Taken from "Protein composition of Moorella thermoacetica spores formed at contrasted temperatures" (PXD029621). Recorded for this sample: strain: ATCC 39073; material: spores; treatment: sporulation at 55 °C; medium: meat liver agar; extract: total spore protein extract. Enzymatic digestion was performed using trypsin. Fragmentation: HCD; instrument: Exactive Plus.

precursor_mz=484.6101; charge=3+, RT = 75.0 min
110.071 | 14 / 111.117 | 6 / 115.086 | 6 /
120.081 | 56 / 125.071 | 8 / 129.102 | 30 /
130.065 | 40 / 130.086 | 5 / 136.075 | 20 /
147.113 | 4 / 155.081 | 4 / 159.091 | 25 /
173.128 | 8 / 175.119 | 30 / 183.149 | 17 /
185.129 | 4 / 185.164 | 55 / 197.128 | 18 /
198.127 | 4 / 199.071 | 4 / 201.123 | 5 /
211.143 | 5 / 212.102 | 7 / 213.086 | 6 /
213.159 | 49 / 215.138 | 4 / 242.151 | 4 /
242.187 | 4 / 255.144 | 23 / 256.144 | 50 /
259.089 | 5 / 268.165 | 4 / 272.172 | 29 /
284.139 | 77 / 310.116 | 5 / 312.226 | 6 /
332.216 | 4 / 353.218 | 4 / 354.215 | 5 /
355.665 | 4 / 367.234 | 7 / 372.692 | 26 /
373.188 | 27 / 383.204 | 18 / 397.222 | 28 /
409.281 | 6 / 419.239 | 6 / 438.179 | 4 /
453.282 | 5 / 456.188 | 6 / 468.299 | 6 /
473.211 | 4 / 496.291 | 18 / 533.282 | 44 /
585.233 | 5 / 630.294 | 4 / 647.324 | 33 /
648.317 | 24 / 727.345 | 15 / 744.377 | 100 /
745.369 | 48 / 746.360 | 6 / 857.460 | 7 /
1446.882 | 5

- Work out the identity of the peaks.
  175.119 (y1 +R), 272.172 (y2 +P), 419.239 (y3 +F), 533.282 (y4 +N), 647.324 (y5 +N), 744.377 (y6 +P), 372.692 (y6^2+), 857.460 (y7 +L), 213.159 (b2 +VI), 312.226 (b3 +V), 409.281 (b4 +P), 255.144 (y2-17), 630.294 (y5-17), 727.345 (y6-17), 185.164 (a2), 183.149 (int LP-28), 197.128 (int VP), 211.143 (int LP), 212.102 (int PN), 256.144 (int PW-28), 284.139 (int PW), 383.204 (int VPW), 397.222 (int PWL), 473.211 (int PNNF), 496.291 (int IVPW), 120.081 (immonium F), 159.091 (immonium W)

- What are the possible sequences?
  VIVPWLPNNFPR
Probability: 0.99

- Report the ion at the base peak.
  At m/z 744.377: y6, corresponding to the last 6 residues (PNNFPR), charge 1+.

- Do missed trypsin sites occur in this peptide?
  Zero missed sites.